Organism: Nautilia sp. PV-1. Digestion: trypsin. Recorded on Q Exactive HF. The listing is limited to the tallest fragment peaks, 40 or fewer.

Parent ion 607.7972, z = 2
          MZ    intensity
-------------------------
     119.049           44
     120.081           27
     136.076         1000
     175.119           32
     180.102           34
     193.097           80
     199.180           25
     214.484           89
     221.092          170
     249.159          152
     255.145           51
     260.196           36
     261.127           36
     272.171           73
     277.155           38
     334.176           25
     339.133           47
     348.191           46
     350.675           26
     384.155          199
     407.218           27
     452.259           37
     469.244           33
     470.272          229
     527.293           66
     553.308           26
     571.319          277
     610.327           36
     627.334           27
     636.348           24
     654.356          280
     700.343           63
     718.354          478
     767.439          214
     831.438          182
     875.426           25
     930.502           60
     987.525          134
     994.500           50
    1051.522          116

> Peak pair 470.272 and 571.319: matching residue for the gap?
The separation is 101.047, consistent with threonine (T) at residue mass 101.048.

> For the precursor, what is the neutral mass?
The neutral mass is 1213.580 Da, from (m/z − 1.00728) × 2.

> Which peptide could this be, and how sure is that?
YGYIM(ox)TPTPR (0.99)

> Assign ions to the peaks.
{"y1": 175.119, "y2": 272.171, "y4": 470.272, "y5": 571.319, "y6": 718.354, "y7": 831.438, "y8": 994.500, "y9": 1051.522, "b2": 221.092, "b3": 384.155, "y2-NH3": 255.145, "y4-H2O": 452.259, "y5-H2O": 553.308, "y5-H2O 2+": 277.155, "y6-CH4SO": 654.356, "y6-H2O": 700.343, "y6-H2O 2+": 350.675, "y7-CH4SO": 767.439, "y7-H2O 2+": 407.218, "y8-CH4SO": 930.502, "y9-CH4SO": 987.525, "a2": 193.097, "internal-IM(ox)": 261.127, "internal-GYI": 334.176, "immonium Y": 136.076}

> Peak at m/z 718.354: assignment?
That's y6 at m/z 718.354, in other words the last 6 residues (MTPTPR), charge 1+.

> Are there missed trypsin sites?
Zero.